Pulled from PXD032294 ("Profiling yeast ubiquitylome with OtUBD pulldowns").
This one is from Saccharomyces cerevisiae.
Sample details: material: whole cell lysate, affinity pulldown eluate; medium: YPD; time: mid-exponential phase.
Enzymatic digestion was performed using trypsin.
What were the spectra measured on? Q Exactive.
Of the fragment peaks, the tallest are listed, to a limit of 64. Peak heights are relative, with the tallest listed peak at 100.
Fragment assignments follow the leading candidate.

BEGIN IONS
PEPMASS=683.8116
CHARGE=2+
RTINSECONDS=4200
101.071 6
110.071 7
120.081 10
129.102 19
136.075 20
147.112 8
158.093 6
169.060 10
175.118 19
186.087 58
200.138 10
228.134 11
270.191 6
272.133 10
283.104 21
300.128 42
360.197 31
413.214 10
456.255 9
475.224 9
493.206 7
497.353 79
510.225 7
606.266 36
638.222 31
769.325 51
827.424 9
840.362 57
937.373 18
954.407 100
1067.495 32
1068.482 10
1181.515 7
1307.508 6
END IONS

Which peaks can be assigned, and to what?
136.075 imm Y, 158.093 a2, 169.060 b2-NH3, 175.118 y1, 186.087 b2, 200.138 internal NL-CO, 228.134 internal NL, 272.133 a3, 283.104 b3-NH3, 300.128 b3, 360.197 y3, 413.214 b4, 475.224 y4, 510.225 b5-NH3, 606.266 y5, 769.325 y6, 840.362 y7, 937.373 y8-NH3, 954.407 y8, 1067.495 y9

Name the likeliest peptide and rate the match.
ANNLNAYMDANR (0.99)